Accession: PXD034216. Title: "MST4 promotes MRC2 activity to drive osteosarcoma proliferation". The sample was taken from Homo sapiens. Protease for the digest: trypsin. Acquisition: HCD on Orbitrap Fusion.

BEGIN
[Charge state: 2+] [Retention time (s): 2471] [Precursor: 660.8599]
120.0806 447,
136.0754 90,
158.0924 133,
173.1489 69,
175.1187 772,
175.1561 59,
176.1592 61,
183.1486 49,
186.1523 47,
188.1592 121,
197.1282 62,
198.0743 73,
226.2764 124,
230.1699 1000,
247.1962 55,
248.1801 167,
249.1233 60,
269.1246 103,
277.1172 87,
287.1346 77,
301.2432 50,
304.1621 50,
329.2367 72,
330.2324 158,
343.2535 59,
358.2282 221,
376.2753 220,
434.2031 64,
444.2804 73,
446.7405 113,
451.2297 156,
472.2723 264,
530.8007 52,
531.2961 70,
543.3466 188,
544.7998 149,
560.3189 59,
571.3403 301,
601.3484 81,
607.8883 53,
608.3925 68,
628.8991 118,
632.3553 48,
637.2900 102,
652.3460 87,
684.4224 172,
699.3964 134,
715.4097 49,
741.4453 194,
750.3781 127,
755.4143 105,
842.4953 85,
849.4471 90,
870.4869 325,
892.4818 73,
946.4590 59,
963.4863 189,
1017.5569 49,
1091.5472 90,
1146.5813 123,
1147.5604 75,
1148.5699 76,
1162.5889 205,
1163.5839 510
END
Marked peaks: y1 +R (175.1187); y2 +E (304.1621); y3 +F (451.2297); y5 +GE (637.2900); y6 +L (750.3781); y7 +V (849.4471); y8 +N (963.4863); b1 +[TMT6plex]-Q (358.2282); b2 +N (472.2723); b3 +V (571.3403); b4 +L (684.4224); b5 +G (741.4453); b6 +E (870.4869); b7 +F (1017.5569); y1-NH3 (158.0924); y2-NH3 (287.1346); y3-NH3 (434.2031); y8-NH3 (946.4590); a1 (330.2324); a2 (444.2804); a3 (543.3466); a6 (842.4953); precursor-NH3++ (652.3460); int EF-CO (249.1233); int EF (277.1172); imm F (120.0806); cleaved tag (230.1699)
Peptide matches:
1. [TMT6plex]-QNVLGEFER: high, 99%
Molecular formula: C55[13C]4H94N15[15N]O18; Monoisotopic mass: 1319.7037 Da; Share of listed intensity explained: 60%; Cleavages seen: 8 of 8; Neutral mass: 1319.705 Da